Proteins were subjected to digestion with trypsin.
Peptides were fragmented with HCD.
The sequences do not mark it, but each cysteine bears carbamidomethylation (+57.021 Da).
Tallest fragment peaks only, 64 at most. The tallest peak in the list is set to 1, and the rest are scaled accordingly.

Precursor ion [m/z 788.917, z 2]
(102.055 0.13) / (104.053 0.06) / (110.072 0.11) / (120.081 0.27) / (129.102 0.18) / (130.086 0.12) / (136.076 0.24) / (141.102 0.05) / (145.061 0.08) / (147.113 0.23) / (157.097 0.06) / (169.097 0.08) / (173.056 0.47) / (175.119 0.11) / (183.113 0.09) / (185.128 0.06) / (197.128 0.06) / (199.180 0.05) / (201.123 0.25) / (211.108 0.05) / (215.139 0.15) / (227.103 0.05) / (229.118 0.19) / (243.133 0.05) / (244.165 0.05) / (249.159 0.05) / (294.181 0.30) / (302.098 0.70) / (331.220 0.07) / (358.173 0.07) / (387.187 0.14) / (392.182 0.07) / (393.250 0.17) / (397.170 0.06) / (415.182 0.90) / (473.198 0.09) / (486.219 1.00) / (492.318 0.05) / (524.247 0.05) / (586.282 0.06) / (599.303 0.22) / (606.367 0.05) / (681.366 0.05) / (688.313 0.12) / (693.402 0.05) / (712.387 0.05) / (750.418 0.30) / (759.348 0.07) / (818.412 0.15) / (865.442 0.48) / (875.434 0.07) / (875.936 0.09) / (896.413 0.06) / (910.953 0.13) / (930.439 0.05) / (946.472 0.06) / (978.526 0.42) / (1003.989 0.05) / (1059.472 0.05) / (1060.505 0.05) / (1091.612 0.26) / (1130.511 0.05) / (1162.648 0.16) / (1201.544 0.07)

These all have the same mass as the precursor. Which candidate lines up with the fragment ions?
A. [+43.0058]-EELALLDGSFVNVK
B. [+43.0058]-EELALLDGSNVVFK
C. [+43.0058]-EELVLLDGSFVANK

Answer: B, [+43.0058]-EELALLDGSNVVFK. How many b and y ions match? 14 for A, 16 for B and 5 for C.

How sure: 0.99
Fragment matches: 102.055 -> imm E, 120.081 -> imm F, 129.102 -> y1-H2O, 130.086 -> y1-NH3, 145.061 -> a1, 147.113 -> y1, 173.056 -> b1, 185.128 -> internal LA, 201.123 -> internal LD-CO, 215.139 -> internal EL-CO, 229.118 -> internal LD, 243.133 -> internal EL, 294.181 -> y2, 302.098 -> b2, 358.173 -> internal GSNV, 387.187 -> a3, 393.250 -> y3, 397.170 -> b3-H2O, 415.182 -> b3, 486.219 -> b4, 492.318 -> y4, 599.303 -> b5, 606.367 -> y5, 712.387 -> b6, 750.418 -> y7, 865.442 -> y8, 978.526 -> y9, 1091.612 -> y10, 1162.648 -> y11